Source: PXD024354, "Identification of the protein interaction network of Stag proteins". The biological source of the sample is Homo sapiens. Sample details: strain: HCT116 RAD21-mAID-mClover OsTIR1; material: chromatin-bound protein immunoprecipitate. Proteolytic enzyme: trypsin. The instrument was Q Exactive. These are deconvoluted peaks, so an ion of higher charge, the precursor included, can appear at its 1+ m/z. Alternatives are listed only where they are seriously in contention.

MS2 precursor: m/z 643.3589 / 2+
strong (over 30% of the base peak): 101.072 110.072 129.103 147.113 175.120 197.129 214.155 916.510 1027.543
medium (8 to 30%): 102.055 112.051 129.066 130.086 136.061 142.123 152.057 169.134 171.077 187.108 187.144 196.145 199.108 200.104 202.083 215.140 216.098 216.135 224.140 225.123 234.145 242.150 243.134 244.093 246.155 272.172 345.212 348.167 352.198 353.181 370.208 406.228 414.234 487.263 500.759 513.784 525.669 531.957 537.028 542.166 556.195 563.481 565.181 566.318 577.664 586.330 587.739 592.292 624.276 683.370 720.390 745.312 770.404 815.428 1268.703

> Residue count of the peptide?
Number of residues: 12.

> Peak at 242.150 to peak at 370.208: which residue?
Gap 128.058: glutamine (Q), residue mass 128.059.

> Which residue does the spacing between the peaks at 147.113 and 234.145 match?
The gap comes to 87.032. The residue that fits is serine (S), residue mass 87.032.

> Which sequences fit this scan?
QLQPVKGETASK - 99%

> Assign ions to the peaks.
147.113 (y1+) | 234.145 (y2+) | 406.228 (y4+) | 592.292 (y6+) | 720.390 (y7+) | 916.510 (y9+) | 242.150 (b2+) | 370.208 (b3+) | 129.103 (y1-H2O+) | 130.086 (y1-NH3+) | 216.135 (y2-H2O+) | 1027.543 (y10-NH3+) | 513.784 (y10-H2O++) | 224.140 (b2-H2O+) | 225.123 (b2-NH3+) | 352.198 (b3-H2O+) | 353.181 (b3-NH3+) | 101.072 (a1+) | 214.155 (a2+) | 169.134 (internal PV-CO) | 197.129 (internal PV) | 414.234 (internal VKGE) | 102.055 (imm. E)

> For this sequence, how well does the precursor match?
That is an error of -0.4 ppm, since the calculated m/z is 643.3592.

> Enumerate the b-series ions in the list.
b2 and b3.

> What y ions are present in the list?
y1, y2, y4, y6, y7 and y9.